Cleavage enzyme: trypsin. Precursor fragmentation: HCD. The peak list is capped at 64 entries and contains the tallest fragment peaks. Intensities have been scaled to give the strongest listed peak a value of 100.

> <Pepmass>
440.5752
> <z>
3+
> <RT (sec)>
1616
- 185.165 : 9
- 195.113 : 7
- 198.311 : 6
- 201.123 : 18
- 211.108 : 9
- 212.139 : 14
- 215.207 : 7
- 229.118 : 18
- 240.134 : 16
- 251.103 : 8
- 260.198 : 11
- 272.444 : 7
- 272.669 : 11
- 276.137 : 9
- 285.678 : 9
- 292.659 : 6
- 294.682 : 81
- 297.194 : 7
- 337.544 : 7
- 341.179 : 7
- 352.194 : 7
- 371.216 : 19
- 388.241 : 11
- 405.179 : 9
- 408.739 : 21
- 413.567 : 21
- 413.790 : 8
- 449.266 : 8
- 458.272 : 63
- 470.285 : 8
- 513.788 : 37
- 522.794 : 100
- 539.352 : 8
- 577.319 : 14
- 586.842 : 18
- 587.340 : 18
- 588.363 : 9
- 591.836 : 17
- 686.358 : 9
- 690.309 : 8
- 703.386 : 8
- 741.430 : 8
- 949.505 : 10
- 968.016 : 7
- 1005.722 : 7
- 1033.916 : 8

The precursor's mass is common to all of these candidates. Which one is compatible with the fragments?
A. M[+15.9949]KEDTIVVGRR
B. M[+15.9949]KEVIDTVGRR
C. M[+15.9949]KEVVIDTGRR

B, sequence M[+15.9949]KEVIDTVGRR.

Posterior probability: 99%
Interpreted peaks: 388.241 y3, 588.363 y5, 294.682 y5++, 703.386 y6, 352.194 y6++, 408.739 y7++, 458.272 y8++, 522.794 y9++, 586.842 y10++, 276.137 b2, 405.179 b3, 371.216 y3-NH3, 470.285 y4-NH3, 285.678 y5-H2O++, 686.358 y6-NH3, 449.266 y8-H2O++, 513.788 y9-H2O++, 212.139 b2-CH4SO, 341.179 b3-CH4SO, 201.123 TV internal, 211.108 EV-H2O internal, 229.118 EV internal, 587.340 y10++ M+1